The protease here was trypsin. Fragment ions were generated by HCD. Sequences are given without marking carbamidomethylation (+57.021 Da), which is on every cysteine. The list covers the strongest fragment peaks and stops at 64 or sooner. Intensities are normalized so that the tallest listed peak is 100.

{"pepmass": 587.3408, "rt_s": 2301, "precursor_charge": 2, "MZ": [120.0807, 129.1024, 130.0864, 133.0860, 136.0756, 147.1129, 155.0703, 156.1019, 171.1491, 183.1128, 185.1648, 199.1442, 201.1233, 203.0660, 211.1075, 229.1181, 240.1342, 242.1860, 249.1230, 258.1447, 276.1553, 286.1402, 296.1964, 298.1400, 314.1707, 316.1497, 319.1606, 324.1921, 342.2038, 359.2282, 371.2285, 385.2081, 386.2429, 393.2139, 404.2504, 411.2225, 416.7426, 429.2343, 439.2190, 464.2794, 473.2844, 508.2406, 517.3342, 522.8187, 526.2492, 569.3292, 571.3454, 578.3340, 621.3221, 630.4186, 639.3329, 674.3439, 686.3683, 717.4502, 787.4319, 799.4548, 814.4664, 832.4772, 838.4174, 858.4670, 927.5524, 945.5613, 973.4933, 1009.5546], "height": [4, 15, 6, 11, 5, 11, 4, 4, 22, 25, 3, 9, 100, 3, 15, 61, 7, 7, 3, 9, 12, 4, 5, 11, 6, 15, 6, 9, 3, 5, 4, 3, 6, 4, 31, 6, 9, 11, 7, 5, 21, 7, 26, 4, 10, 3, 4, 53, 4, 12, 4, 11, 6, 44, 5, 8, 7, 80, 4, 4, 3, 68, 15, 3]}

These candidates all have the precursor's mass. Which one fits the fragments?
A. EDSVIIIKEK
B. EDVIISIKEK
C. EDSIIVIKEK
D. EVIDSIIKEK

D, sequence EVIDSIIKEK. Matched b and y fragment ions: 6 for A, 7 for B, 5 for C and 14 for D.

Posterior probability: 0.99
What each peak is: {"147.11": "y1", "276.16": "y2", "404.25": "y3", "517.33": "y4", "630.42": "y5", "717.45": "y6", "359.23": "y6(2+)", "832.48": "y7", "416.74": "y7(2+)", "945.56": "y8", "473.28": "y8(2+)", "522.82": "y9(2+)", "229.12": "b2", "342.20": "b3", "129.10": "y1-18", "130.09": "y1-17", "258.14": "y2-18", "386.24": "y3-18", "814.47": "y7-18", "927.55": "y8-18", "464.28": "y8-18(2+)", "211.11": "b2-18", "324.19": "b3-18", "439.22": "b4-18", "526.25": "b5-18", "639.33": "b6-18", "1009.55": "b9-18", "201.12": "a2", "578.33": "prec-18(2+)", "203.07": "DS internal", "242.19": "IK internal", "298.14": "IDS-18 internal", "316.15": "IDS internal", "371.23": "IKE internal", "429.23": "IDSI internal"}